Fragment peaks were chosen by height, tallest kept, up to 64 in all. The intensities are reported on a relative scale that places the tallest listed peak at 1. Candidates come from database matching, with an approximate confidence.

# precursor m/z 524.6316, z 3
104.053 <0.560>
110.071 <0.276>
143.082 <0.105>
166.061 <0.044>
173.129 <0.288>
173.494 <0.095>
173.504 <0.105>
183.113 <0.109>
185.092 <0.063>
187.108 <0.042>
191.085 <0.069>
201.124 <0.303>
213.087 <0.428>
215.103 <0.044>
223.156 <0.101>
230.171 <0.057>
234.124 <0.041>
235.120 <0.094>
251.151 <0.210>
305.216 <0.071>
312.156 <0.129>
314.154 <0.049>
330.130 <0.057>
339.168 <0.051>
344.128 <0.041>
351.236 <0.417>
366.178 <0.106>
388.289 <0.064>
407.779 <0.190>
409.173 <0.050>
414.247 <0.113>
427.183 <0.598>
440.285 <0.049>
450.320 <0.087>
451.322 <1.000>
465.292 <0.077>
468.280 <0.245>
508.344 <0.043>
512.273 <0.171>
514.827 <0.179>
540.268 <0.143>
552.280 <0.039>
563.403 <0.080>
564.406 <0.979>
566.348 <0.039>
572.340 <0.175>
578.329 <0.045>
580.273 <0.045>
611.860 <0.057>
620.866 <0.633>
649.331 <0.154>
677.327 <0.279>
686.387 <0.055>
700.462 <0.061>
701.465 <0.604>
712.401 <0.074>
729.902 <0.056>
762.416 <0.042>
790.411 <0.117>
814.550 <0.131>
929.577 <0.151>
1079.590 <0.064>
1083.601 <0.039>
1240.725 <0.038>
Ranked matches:
#1 ISMPDVDLHIK(tmtpro), possible
#2 ISMPDVDLHLK(tmtpro), possible
Neutral mass: 1570.873 Da
Marked peaks, assuming the first:
104.053	immonium M
110.071	immonium H
173.129	a2
183.113	b2-H2O
185.092	internal PD-CO
187.108	internal DV-CO
201.124	b2
213.087	internal PD
215.103	internal DV
223.156	internal LH-CO
251.151	internal LH
305.216	intact tag
312.156	internal PDV
314.154	b3-H2O
330.130	internal DVD
344.128	internal MPD
351.236	y3++
366.178	internal DLH
407.779	y4++
414.247	y8+++
427.183	internal PDVD
451.322	y1
465.292	y5++
514.827	y6++
540.268	internal PDVDL
552.280	b10-H2O++
564.406	y2
572.340	y7++
611.860	y8-H2O++
620.866	y8++
677.327	internal PDVDLH
686.387	y9++
701.465	y3
729.902	y10++
814.550	y4
929.577	y5
1240.725	y8

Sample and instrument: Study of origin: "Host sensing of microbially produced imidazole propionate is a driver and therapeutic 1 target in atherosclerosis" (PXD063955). Sample source (organism): Mus musculus. Proteins were cut into peptides with trypsin. Measured on Orbitrap Fusion (HCD).